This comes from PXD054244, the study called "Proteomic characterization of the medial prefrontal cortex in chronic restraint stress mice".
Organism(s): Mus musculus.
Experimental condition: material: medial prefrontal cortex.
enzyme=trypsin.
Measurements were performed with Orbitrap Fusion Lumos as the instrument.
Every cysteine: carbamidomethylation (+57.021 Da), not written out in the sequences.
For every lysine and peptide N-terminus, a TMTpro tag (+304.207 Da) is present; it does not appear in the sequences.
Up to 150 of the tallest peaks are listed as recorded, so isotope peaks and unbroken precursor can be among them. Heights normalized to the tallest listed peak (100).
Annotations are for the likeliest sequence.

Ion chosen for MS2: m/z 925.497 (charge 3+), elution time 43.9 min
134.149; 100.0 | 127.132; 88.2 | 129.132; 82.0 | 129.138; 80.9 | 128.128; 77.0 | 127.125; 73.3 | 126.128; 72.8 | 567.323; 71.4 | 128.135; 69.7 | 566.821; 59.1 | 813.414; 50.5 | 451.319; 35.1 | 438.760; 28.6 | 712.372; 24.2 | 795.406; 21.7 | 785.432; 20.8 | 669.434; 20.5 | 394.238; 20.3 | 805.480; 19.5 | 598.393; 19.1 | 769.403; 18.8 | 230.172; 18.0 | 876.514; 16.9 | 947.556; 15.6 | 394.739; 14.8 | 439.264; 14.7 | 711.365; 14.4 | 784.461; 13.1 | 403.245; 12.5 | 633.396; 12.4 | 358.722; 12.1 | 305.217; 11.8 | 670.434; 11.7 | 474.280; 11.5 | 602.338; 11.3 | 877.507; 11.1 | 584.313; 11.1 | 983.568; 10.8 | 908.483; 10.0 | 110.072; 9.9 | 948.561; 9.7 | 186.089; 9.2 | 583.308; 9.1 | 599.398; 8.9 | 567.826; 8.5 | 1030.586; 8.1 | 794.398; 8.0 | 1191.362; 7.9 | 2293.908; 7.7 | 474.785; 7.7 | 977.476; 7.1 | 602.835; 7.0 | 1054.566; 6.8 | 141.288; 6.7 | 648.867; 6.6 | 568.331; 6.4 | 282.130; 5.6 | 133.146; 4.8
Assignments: {"126.128": "reporter", "127.125": "reporter", "127.132": "reporter", "128.128": "reporter", "128.135": "reporter", "129.132": "reporter", "129.138": "reporter", "133.146": "reporter", "134.149": "reporter", "305.217": "cleaved tag", "451.319": "y1", "598.393": "y2", "599.398": "y2 iso1", "633.396": "b3", "669.434": "y3", "670.434": "y3 iso1", "805.480": "b5", "876.514": "b6", "947.556": "b7", "948.561": "b7 iso1"}
Interpretation: TVQTAAANAASTAATSAAQNAFK
Probability correct: 0.90
Molecular formula: C106[13C]14H198N30[15N]4O40
Calculated mass: 2773.4856 Da
Share of listed intensity explained: 58%
Backbone bonds with an ion: 7 of 22
Protein match: Secretory carrier-associated membrane protein 1 (Scamp1, Q8K021)
Protein positions: 312-334
Neutral mass: 2773.469 Da
Residues the ladder does not order: T1-Q3, T4-A5, N8-N20